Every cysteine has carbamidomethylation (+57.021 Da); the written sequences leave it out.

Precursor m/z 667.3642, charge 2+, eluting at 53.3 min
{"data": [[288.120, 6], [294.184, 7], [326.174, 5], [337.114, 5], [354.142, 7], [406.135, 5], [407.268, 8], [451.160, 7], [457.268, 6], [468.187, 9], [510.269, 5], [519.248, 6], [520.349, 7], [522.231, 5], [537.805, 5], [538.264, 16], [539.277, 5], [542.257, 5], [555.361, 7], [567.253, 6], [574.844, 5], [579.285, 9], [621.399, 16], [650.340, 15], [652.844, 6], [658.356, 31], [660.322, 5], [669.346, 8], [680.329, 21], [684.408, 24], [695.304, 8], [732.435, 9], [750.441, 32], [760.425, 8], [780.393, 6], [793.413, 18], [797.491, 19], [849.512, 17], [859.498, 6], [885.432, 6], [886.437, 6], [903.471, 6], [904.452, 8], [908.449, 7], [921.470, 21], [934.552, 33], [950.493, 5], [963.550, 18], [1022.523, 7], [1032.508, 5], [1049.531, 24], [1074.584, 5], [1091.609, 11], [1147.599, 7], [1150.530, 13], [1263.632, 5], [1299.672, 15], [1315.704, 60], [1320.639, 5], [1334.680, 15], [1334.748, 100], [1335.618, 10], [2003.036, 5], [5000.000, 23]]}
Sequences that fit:
#1 QNQNVETLLFK (prob. 0.99)
Intensity explained: 26%; Backbone bonds with an ion: 8 of 10; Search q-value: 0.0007; Neutral mass: 1332.714 Da
Fragment ions: 294.184 = y2, 354.142 = b3-17, 407.268 = y3, 457.268 = internal ETLL, 468.187 = b4-17, 520.349 = y4, 537.805 = y9-17^2+, 567.253 = b5-17, 621.399 = y5, 658.356 = parent-18^2+, 695.304 = b6-18, 732.435 = y6-18, 750.441 = y6, 849.512 = y7, 963.550 = y8, 1022.523 = b9-18, 1074.584 = y9-17, 1091.609 = y9

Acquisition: Derived from Adineta vaga. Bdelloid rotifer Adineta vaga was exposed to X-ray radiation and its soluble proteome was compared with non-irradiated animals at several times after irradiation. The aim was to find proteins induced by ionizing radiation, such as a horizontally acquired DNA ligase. The sample: material: whole animal soluble protein extract. Proteolysis: trypsin. Data acquired on timsTOF Pro.